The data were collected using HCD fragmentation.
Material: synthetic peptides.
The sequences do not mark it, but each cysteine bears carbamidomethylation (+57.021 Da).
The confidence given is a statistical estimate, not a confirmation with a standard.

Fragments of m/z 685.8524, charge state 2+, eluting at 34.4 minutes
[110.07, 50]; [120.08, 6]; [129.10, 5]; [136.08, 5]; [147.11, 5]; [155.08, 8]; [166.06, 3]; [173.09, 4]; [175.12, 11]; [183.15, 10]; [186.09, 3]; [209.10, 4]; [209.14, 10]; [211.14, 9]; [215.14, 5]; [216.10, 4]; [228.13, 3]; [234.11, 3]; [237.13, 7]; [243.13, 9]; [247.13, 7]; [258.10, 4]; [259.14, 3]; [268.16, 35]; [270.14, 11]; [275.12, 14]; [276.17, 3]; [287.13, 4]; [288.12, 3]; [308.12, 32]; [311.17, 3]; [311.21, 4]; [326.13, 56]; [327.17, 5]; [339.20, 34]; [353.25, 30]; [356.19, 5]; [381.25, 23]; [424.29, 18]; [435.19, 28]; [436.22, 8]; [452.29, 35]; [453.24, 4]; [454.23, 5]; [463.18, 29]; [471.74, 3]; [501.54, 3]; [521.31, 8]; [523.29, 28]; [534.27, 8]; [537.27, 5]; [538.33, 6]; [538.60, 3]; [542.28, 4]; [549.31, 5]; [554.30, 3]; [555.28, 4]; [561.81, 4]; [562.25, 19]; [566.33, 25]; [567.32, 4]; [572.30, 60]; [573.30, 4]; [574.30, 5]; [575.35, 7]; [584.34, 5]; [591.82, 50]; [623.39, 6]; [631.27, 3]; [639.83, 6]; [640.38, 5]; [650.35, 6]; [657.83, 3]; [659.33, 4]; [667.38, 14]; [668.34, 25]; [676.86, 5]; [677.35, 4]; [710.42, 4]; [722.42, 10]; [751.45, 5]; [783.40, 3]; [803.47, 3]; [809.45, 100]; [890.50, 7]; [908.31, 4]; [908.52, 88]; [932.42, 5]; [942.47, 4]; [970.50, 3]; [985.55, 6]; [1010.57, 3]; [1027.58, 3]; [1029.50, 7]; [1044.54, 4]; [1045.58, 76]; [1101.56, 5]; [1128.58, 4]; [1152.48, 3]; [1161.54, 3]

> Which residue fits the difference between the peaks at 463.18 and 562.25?
The distance between the peaks is 99.07, which fits the residue mass of valine (V), 99.07.

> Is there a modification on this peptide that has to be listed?
None to report.

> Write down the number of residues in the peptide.
Residues: 12.

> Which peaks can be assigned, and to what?
- 175.12: y1
- 276.17: y2
- 575.35: y5
- 722.42: y6
- 809.45: y7
- 908.52: y8
- 1045.58: y9
- 523.29: y9^2
- 591.82: y10^2
- 326.13: b3
- 463.18: b4
- 562.25: b5
- 259.14: y2-NH3
- 890.50: y8-H2O
- 308.12: b3-H2O
- 435.19: a4
- 677.35: precursor-NH3^2
- 209.14: internal HV-CO
- 237.13: internal HV
- 247.13: internal HH-CO
- 275.12: internal HH
- 110.07: immonium H
- 120.08: immonium F

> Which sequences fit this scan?
#1 GMHHVSFSLVTR (confidence 99%)

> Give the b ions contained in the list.
b3, b4 and b5.

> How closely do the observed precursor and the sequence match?
Compared with the calculated m/z (685.8535), the error amounts to -1.6 ppm.

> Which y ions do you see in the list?
y1, y2, y5, y6, y7, y8, y9 and y10.

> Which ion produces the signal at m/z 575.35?
m/z 575.35: y5, the last 5 residues (SLVTR), charge 1+.